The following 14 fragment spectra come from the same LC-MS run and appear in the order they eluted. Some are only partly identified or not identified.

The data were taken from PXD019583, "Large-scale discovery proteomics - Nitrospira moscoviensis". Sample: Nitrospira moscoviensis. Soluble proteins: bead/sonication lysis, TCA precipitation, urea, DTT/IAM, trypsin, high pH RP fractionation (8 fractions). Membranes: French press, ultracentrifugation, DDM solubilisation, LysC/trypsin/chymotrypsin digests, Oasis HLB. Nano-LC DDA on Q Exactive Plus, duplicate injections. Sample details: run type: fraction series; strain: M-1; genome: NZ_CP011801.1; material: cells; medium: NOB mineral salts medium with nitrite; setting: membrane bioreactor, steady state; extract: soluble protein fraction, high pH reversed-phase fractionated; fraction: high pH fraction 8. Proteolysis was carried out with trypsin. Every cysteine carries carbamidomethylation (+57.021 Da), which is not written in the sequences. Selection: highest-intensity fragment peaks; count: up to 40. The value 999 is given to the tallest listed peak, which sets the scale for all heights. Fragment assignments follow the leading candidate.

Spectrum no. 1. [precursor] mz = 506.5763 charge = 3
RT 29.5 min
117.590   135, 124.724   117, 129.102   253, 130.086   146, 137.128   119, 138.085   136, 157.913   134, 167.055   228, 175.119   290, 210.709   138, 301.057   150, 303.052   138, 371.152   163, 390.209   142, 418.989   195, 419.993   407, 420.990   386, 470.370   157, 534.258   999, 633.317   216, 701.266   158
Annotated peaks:
534.258 → y5
175.119 → y1
371.152 → b4
701.266 → b8
390.209 → y3
Possible peptides:
1) SPGESGADIAVGSSQR (90%)
Precursor mass error: -3.1 ppm | Backbone bonds with an ion: 5 of 15 | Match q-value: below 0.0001

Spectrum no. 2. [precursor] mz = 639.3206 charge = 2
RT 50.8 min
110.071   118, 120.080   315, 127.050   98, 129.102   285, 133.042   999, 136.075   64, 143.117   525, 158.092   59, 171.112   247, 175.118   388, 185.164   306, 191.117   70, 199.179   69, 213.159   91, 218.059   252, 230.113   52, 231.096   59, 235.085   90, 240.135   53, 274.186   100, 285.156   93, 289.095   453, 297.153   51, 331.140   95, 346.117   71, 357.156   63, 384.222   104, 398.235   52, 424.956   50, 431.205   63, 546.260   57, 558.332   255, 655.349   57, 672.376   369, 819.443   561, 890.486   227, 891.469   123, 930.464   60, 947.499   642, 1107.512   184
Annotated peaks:
133.042 → imm. C(cam)
947.499 → y9
819.443 → y7
143.117 → a2
289.095 → int(CGA)
175.118 → y1
672.376 → y6
120.080 → imm. F
185.164 → int(IV-CO)
558.332 → y5
218.059 → int(CG)
171.112 → b2
890.486 → y8
384.222 → int(GNIV)
274.186 → y2
331.140 → b3
285.156 → int(GNI)
213.159 → int(IV)
158.092 → y1-NH3
655.349 → y6-NH3
Possible peptides:
1) GLCGAFNGNIVR (99%)
Precursor mass error: -6.3 ppm | Backbone bonds with an ion: 8 of 11 | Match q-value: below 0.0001

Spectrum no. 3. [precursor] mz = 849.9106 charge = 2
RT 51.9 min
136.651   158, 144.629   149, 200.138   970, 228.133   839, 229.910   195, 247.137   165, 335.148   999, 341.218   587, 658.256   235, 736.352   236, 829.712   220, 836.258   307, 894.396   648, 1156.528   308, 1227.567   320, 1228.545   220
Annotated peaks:
335.148 → y2
200.138 → a2
228.133 → b2
894.396 → y7
341.218 → b3
1227.567 → y10
1156.528 → y9
736.352 → y12^2
Possible peptides:
1) NILMAYVHVAHDCR (90%)
Precursor mass error: -3.7 ppm | Backbone bonds with an ion: 6 of 13 | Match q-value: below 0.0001

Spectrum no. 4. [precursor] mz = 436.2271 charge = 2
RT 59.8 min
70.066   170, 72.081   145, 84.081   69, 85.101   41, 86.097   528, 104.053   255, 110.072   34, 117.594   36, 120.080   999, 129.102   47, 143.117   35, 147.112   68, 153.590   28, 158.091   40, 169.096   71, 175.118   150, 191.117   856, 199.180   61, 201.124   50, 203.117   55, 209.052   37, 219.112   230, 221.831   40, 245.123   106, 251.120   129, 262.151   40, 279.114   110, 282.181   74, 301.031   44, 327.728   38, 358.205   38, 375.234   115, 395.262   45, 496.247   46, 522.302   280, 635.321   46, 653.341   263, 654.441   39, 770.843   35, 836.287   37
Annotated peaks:
120.080 → imm. F
191.117 → a2
86.097 → imm. L/I
522.302 → y4
653.341 → y5
104.053 → imm. M
219.112 → b2
175.118 → y1
251.120 → int(FM-CO)
375.234 → y3
279.114 → int(FM)
245.123 → y2-NH3
201.124 → int(LS)
262.151 → y2
158.091 → y1-NH3
358.205 → y3-NH3
Possible peptides:
1) AFMFLSR (99%)
Precursor mass error: -2.9 ppm | Backbone bonds with an ion: 5 of 6 | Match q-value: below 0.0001

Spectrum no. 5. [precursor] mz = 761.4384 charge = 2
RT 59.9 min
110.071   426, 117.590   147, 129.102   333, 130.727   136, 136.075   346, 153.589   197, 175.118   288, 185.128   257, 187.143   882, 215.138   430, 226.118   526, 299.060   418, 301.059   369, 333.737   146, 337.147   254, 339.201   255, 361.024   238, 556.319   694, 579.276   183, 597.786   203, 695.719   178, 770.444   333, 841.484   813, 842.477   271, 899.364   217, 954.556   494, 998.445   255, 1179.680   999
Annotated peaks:
1179.680 → y11
187.143 → a2
841.484 → y8
556.319 → y5
226.118 → int(QP)
215.138 → b2
770.444 → y7
175.118 → y1
185.128 → int(LA)
339.201 → int(LQP)
Possible peptides:
1) TLQPQLATLPGVQR (99%)
Precursor mass error: -3.4 ppm | Backbone bonds with an ion: 6 of 13 | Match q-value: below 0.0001

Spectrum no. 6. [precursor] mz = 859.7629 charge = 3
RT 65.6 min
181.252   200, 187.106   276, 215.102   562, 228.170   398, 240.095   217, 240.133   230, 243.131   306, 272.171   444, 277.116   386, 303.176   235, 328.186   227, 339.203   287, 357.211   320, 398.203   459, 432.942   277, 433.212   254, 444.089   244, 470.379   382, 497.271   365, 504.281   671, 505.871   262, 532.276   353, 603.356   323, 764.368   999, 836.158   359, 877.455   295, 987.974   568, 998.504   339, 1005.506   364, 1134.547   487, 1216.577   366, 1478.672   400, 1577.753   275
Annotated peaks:
504.281 → b4
987.974 → y19^2
398.203 → int(PTAQ)
1478.672 → y14
228.170 → b2
1216.577 → y12
497.271 → int(PTAQV)
603.356 → b5
357.211 → b3
339.203 → b3-H2O
1577.753 → y15
Possible peptides:
1) VKEFVPTAQVMMMSGHGSIETAVK (90%)
Precursor mass error: -5.1 ppm | Backbone bonds with an ion: 7 of 23 | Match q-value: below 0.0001

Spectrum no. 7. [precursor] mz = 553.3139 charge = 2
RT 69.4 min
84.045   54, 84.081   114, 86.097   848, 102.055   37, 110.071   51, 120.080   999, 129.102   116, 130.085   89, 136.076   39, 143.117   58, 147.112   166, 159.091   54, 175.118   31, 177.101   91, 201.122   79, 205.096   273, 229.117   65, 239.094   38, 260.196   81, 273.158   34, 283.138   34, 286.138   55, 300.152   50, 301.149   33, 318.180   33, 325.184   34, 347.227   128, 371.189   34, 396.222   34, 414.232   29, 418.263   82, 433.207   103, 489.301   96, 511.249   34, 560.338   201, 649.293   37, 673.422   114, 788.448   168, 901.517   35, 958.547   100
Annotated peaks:
120.080 → imm. F
86.097 → imm. L/I
205.096 → b2
560.338 → y6
788.448 → y8
147.112 → y1
347.227 → y3
129.102 → y1-H2O
84.081 → imm. K-NH3
673.422 → y7
433.207 → b4
958.547 → y10
489.301 → y5
177.101 → a2
130.085 → y1-NH3
418.263 → y4
260.196 → y2
201.122 → int(SL)
229.117 → int(LD)
286.138 → int(GLD)
300.152 → int(DIA)
371.189 → int(DIAA)
301.149 → int(AAAS)
318.180 → b3
Possible peptides:
1) FGLDIAAASLK (99%)
Precursor mass error: -4.2 ppm | Backbone bonds with an ion: 10 of 10 | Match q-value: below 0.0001

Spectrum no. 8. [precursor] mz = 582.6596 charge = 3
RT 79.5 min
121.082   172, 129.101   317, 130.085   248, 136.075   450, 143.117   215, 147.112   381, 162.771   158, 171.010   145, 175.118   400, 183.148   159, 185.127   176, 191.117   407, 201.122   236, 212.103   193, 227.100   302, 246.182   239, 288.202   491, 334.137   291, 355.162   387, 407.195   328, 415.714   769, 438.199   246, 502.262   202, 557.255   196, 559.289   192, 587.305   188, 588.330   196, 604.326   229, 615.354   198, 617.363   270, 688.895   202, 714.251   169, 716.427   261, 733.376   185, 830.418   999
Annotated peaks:
830.418 → y7
415.714 → y7^2
136.075 → imm. Y
355.162 → int(PEQ)
147.112 → y1
407.195 → y7-NH3^2
129.101 → y1-H2O
227.100 → int(PE)
130.085 → y1-NH3
246.182 → y2
604.326 → y5
502.262 → b5-H2O
615.354 → b6-H2O
587.305 → y5-NH3
733.376 → y6
185.127 → int(AL)
Possible peptides:
1) LTAYALIGIPEQTEVK (90%)
Precursor mass error: -2.4 ppm | Backbone bonds with an ion: 5 of 15 | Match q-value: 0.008

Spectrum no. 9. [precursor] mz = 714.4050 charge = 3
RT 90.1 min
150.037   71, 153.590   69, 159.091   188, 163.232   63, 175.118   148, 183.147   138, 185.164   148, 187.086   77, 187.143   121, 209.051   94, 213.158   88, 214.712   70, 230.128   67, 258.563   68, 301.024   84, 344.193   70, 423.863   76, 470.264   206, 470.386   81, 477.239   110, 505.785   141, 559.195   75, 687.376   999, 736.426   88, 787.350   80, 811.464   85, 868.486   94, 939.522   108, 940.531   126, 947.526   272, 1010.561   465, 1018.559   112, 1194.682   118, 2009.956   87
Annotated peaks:
687.376 → y7
1010.561 → b10
947.526 → y9
470.264 → b9^2
175.118 → y1
185.164 → int(VI-CO)
505.785 → b10^2
940.531 → b9 iso1
1194.682 → b12
1018.559 → y10
477.239 → y5
939.522 → b9
868.486 → b8
213.158 → int(VI)
344.193 → y7^2
Possible peptides:
1) AVIREEGIAALAFIPLTSGGR (90%)
Precursor mass error: -3.4 ppm | Backbone bonds with an ion: 8 of 20 | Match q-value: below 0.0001

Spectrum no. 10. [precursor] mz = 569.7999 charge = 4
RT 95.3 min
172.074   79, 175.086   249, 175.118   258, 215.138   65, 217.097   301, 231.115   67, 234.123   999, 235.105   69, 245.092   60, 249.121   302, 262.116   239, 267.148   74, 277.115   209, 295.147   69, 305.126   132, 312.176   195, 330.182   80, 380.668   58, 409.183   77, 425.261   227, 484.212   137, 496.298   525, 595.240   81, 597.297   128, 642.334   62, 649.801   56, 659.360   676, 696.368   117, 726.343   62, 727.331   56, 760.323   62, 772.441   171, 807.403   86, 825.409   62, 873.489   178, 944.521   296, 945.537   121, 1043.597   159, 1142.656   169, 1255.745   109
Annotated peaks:
234.123 → a2
659.360 → y5
496.298 → y4
249.121 → int(FE-CO)
944.521 → y8
175.118 → y1
262.116 → b2
425.261 → y3
277.115 → int(FE)
312.176 → y2
873.489 → y7
772.441 → y6
1142.656 → y10
1043.597 → y9
1255.745 → y11
330.182 → y5^2
409.183 → b3
235.105 → int(YA)
295.147 → y2-NH3
215.138 → int(TL)
642.334 → y5-NH3
245.092 → b2-NH3
Possible peptides:
1) NFFETSSAHIVVATLYALHR (99%)
Precursor mass error: -2.0 ppm | Backbone bonds with an ion: 13 of 19 | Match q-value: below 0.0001

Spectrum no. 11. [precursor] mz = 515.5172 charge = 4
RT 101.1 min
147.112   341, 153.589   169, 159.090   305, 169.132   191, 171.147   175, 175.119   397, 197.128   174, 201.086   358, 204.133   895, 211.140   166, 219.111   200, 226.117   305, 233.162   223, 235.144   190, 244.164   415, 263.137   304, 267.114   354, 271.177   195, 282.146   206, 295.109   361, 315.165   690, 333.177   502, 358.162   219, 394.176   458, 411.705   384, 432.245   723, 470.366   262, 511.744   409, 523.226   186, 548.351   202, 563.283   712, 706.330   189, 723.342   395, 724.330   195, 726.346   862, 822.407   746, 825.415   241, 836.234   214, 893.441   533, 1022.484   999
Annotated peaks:
1022.484 → b10
204.133 → y2
726.346 → y6
822.407 → b8
432.245 → y4
563.283 → y5
315.165 → y3-H2O
893.441 → b9
333.177 → y3
394.176 → int(VYM)
511.744 → b10^2
723.342 → b7
411.705 → b8^2
295.109 → int(YM)
201.086 → int(AE)
267.114 → int(YM-CO)
147.112 → y1
263.137 → int(VY)
825.415 → y7
282.146 → y5^2
219.111 → b4^2
235.144 → int(VY-CO)
Possible peptides:
1) IADHATNVAELVVYMVEGK (99%)
Precursor mass error: -2.9 ppm | Backbone bonds with an ion: 12 of 18 | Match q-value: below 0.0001

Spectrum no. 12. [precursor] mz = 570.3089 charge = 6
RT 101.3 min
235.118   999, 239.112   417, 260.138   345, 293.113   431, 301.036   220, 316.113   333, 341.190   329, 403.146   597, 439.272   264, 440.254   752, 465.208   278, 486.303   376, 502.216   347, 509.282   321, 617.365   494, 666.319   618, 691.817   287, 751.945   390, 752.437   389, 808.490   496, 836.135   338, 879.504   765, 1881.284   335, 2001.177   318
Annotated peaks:
879.504 → y8
440.254 → y8^2
403.146 → int(SDEA)
808.490 → y14^2
617.365 → y16^3
751.945 → y13^2
502.216 → b5
316.113 → int(DEA)
341.190 → y3
Possible peptides:
1) VSDEAIYEIGEITFPHIIIIFHPQVITHGK (60%)

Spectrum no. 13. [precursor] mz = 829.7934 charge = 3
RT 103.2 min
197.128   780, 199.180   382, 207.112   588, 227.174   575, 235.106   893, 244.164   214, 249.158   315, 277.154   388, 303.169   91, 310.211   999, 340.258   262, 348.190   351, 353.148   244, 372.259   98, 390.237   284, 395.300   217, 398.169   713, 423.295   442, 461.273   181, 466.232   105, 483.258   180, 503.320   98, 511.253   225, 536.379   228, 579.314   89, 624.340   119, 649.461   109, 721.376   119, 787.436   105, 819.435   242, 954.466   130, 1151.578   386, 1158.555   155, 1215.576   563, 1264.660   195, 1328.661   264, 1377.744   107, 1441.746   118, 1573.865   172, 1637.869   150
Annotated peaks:
310.211 → int(LPV)
235.106 → b2
398.169 → b3
207.112 → a2
1215.576 → y11
423.295 → int(LLPV)
1151.578 → y11-CH4SO
348.190 → int(AYL)
390.237 → int(YLI)
1328.661 → y12
340.258 → int(LIL)
819.435 → y15^2
511.253 → b4
244.164 → y2
1264.660 → y12-CH4SO
461.273 → int(AYLI)
483.258 → a4
1573.865 → y15-CH4SO
1158.555 → y10
1637.869 → y15
954.466 → y8
624.340 → b5
721.376 → y13^2
1441.746 → y13
1377.744 → y13-CH4SO
787.436 → y15-CH4SO^2
372.259 → y3
503.320 → int(YLIL)
Possible peptides:
1) YAYLILLPVLIGGFSYNAM(+15.99)KPK (99%)
Precursor mass error: -2.6 ppm | Backbone bonds with an ion: 12 of 21 | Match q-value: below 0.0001

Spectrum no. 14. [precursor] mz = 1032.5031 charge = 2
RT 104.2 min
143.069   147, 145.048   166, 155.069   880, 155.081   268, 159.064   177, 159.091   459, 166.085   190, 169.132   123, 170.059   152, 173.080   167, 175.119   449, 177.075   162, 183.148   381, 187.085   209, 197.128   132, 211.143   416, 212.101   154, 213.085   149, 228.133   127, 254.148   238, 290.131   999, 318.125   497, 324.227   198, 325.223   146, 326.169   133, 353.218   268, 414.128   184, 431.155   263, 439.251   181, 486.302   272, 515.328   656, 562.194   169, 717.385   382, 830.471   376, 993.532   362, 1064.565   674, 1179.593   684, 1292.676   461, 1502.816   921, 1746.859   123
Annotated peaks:
290.131 → a2
1502.816 → y13
1179.593 → y10
1064.565 → y9
515.328 → y4
318.125 → b2
1292.676 → y11
159.091 → imm. W
175.119 → y1
211.143 → int(PL)
717.385 → y6
183.148 → int(PL-CO)
830.471 → y7
993.532 → y8
431.155 → int(WED)
324.227 → int(PLL)
439.251 → int(DPLL)
562.194 → b4
213.085 → int(DP)
326.169 → int(DPL)
228.133 → int(VQ)
Possible peptides:
1) MWEDPLLDAYLSDIVQR (99%)
Precursor mass error: -5.7 ppm | Backbone bonds with an ion: 10 of 16 | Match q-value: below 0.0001